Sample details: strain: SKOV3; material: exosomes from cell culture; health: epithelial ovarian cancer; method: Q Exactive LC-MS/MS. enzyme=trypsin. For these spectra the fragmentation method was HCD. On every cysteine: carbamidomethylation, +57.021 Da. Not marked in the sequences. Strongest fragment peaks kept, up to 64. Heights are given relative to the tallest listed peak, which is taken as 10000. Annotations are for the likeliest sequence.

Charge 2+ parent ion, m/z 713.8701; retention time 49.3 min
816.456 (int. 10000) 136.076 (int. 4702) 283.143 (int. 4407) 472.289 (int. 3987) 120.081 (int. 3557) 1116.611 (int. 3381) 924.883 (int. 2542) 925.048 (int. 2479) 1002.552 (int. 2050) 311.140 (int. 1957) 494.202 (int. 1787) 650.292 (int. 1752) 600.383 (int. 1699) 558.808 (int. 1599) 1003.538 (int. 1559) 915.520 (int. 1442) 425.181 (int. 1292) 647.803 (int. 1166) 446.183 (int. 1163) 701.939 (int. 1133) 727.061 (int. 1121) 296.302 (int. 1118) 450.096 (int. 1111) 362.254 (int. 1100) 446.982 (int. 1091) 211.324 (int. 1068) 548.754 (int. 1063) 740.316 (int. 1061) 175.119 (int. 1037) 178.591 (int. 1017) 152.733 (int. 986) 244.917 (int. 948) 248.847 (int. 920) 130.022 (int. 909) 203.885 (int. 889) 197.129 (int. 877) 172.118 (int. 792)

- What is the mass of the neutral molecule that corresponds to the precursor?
  Neutral mass: 1425.726 Da; formula: (m/z − 1.00728) × 2.

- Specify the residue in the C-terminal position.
  It is arginine (R).

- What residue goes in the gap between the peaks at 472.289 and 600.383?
  A gap of 128.094 fits lysine (K), residue mass 128.095.

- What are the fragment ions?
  {"120.081": "immonium F", "136.076": "immonium Y", "175.119": "y1", "197.129": "PV internal", "283.143": "a2", "311.140": "b2", "425.181": "b3", "472.289": "y4", "494.202": "b4-18", "558.808": "y10(2+)", "600.383": "y5", "816.456": "y7", "915.520": "y8", "1002.552": "y9", "1116.611": "y10"}

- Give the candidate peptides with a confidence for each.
  YFNSVSEKPVTR (confidence 99%)